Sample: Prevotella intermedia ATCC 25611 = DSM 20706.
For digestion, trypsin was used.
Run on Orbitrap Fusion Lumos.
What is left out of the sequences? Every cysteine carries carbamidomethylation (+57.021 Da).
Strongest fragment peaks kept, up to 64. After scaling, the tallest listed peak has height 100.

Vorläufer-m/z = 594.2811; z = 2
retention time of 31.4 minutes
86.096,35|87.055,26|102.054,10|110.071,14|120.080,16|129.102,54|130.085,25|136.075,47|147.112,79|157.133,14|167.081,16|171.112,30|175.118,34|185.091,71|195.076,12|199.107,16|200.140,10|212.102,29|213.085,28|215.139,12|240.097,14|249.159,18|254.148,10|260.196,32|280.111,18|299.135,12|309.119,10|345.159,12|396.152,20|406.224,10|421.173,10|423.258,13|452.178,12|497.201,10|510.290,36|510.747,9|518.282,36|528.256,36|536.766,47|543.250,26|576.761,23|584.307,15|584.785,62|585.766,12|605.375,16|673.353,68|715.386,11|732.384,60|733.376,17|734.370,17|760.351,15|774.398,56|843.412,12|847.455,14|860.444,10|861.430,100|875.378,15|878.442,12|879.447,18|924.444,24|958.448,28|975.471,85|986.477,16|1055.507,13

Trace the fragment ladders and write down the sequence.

The 2+ precursor at m/z 594.2811 corresponds to a neutral mass of 1186.548 Da.

y ions: C-terminus first, starting mass water plus a proton (19.018):
y1 147.112: +128.094 = K
y2 260.196: +113.084 = L/I
y3 423.258: +163.062 = Y
y4 510.290: +87.032 = S
y5 673.353: +163.063 = Y
y6 774.398: +101.045 = T
y7 861.430: +87.032 = S
y8 975.471: +114.041 = N
Intact peptide (MH+) less the final y ion: 212.08 = a mass that would fit D + P

Combined: [212.08]NSTYSYLK. These steps give only the mass of each gap. Leu and Ile weigh the same, so both are written L.

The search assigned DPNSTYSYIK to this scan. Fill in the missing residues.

DP weighs 212.080, for the gap of 212.08.
Whole peptide: calculated 1186.551 Da, measured 1186.548.

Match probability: 0.99
What each peak is: immonium L/I (86.096); immonium N (87.055); y1-H2O+ (129.102); y1-NH3+ (130.085); immonium Y (136.075); y1+ (147.112); a2+ (185.091); b2-H2O+ (195.076); internal-PN (212.102); b2+ (213.085); y2+ (260.196); a3+ (299.135); b3-H2O+ (309.119); b4-H2O+ (396.152); y3+ (423.258); b5-H2O+ (497.201); y4+ (510.290); y9-NH3++ (528.256); y9++ (536.766); prec-NH3++ (585.766); y5+ (673.353); y6+ (774.398); y7+ (861.430); y8-NH3+ (958.448); y8+ (975.471); y9-NH3+ (1055.507)